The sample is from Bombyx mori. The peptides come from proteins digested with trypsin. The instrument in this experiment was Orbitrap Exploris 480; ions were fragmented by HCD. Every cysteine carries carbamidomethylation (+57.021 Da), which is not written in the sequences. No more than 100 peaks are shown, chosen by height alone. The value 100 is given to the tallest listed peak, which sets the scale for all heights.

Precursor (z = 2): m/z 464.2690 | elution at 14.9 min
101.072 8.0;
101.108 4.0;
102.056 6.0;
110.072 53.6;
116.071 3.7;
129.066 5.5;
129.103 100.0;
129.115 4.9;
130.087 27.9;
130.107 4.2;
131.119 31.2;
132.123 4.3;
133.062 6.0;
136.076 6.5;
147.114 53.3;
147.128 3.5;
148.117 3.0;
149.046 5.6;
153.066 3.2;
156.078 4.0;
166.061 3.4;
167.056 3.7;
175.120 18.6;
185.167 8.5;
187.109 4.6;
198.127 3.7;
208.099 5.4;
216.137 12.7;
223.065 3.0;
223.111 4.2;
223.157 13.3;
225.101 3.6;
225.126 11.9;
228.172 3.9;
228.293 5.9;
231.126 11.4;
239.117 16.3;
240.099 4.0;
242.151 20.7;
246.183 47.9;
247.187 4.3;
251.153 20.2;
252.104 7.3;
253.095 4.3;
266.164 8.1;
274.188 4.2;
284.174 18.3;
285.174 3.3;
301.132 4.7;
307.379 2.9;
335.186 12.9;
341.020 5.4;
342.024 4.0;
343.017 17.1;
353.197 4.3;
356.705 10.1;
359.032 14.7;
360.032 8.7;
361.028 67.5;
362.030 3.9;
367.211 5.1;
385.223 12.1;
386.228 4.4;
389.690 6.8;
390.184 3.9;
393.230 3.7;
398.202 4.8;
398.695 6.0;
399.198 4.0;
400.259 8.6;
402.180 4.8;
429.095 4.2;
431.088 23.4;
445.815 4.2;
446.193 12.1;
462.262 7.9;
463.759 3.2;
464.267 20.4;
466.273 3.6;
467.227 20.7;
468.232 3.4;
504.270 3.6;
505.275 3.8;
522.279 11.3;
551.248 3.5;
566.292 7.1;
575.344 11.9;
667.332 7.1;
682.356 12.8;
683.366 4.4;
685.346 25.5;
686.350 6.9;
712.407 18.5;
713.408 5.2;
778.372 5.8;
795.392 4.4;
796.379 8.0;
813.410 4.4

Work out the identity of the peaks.
y1-H2O (129.10); imm H (110.07); y1 (147.11); y2 (246.18); y1-NH3 (130.09); int. HITD (467.23); precursor++ (464.27); y6 (712.41); b3-H2O (335.19); b6 (682.36); b2 (216.14); y5 (575.34); y6++ (356.71); y4 (462.26); y6 13C (713.41); b3 (353.20); y2 13C (247.19); y1-H2O 13C (130.11); imm K (101.11); y2-H2O (228.17); b2-H2O (198.13); b4 (466.27); int. HITD 13C (468.23); y1 13C (148.12)

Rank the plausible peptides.
SKHITDVK
Conf.: 98%
Lower-ranked matches: none close

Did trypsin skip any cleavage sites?
Yes; the enzyme missed 1, after K2.

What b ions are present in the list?
b2, b3, b4 and b6.